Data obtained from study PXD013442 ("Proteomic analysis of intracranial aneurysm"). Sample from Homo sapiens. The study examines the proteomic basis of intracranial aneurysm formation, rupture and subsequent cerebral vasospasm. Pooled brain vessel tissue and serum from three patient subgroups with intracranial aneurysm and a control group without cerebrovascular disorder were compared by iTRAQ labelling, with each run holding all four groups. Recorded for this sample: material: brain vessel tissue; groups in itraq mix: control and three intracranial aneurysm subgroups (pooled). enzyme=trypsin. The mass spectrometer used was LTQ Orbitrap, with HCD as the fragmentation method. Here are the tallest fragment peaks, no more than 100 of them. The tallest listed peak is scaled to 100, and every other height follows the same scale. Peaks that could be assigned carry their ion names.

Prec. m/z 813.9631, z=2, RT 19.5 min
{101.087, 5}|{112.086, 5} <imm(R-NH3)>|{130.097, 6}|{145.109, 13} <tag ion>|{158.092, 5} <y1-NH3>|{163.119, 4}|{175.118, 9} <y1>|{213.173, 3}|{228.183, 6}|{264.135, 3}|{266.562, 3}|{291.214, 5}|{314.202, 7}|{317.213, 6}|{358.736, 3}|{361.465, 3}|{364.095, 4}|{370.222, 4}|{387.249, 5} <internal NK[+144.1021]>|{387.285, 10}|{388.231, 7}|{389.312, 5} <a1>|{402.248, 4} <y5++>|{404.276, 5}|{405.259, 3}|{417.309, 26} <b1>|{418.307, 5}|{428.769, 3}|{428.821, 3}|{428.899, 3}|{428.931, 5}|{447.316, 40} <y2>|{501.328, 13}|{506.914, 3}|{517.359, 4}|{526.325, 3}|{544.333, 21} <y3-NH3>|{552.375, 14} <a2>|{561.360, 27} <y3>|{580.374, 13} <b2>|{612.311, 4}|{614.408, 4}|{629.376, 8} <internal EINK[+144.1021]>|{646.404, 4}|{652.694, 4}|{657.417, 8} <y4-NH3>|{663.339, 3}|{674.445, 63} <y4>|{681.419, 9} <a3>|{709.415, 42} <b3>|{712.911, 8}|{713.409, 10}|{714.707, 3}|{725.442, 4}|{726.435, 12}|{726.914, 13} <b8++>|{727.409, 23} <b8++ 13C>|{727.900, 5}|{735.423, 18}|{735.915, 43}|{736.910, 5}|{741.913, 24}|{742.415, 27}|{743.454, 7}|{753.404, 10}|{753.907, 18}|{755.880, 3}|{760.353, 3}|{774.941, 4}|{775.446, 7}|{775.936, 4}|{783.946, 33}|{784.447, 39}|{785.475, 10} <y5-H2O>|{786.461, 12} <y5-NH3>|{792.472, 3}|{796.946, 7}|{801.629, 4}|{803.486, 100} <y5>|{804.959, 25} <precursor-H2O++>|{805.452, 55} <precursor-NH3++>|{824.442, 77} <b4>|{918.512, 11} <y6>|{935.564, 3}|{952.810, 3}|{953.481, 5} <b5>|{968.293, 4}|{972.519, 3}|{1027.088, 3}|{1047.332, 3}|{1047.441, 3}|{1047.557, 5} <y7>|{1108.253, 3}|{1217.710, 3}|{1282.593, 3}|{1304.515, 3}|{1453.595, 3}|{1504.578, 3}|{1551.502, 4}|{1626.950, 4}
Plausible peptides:
#1 [+144.1021]-K[+144.1021]YEDEINK[+144.1021]R (almost certain)
Error: +0.9 ppm
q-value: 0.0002
Residues the ladder does not order: none